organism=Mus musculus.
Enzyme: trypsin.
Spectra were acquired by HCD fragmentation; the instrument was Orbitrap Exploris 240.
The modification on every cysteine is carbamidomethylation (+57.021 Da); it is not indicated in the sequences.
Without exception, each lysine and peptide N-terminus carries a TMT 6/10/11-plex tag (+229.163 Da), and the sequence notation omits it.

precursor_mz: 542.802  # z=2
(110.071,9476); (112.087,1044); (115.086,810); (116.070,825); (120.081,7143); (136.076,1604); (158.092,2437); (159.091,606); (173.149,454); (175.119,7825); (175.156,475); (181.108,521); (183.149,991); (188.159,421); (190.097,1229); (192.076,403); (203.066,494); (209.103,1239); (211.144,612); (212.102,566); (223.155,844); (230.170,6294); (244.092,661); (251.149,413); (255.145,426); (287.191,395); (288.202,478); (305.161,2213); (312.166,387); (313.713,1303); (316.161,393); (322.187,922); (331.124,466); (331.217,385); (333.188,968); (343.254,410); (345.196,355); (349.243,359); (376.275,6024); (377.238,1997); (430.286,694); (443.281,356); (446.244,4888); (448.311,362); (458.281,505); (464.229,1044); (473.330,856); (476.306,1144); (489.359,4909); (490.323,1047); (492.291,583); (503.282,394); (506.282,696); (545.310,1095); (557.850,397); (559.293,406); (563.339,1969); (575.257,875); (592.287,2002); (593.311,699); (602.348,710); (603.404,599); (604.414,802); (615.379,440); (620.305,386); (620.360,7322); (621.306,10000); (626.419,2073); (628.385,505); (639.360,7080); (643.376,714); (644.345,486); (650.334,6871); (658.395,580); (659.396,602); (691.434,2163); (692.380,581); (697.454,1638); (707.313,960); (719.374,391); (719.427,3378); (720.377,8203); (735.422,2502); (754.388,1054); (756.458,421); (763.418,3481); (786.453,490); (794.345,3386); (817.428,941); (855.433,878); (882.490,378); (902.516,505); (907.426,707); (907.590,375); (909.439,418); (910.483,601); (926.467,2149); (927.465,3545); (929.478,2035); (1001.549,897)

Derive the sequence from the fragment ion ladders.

For the precursor at m/z 542.802 in charge state 2+, the neutral mass is 1083.589 Da.

y-ion series, C-terminus onward, starting at 19.018 (water plus a proton):
y1 175.119: +156.101 = R
y2 322.187: +147.068 = F
y4 492.291: +170.104 = a gap that fits A + V, or G + L/I (order open)
y5 639.360: +147.069 = F
y6 754.388: +115.028 = D
From the last y ion up to MH+: 330.21 = T with the terminal +229.16

From the N-terminus, the b series, with one proton (1.007) as its origin:
b1 331.217: +330.210 = T with the terminal +229.16
b2 446.244: +115.027 = D
b3 593.311: +147.067 = F
b4 650.334: +57.023 = G
b5 763.418: +113.084 = L/I
b6 910.483: +147.065 = F
From the end of the b ladder to the whole peptide (MH+, less water): 156.10 = R

The peptide that matches is TDFGIFR, with a calculated mass of 1083.592 Da. The steps do not tell L from I, so the letters chosen there are not shown by the ladders.

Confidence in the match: 0.99
Identified fragments: y1 175.119, y2 322.187, y4 492.291, y5 639.360, y6 754.388, b1 331.217, b2 446.244, b3 593.311, b4 650.334, b5 763.418, b6 910.483, y1-17 158.092, y2-17 305.161, a5 735.422, a6 882.490, imm. R-17 112.087, imm. F 120.081, whole tag 230.170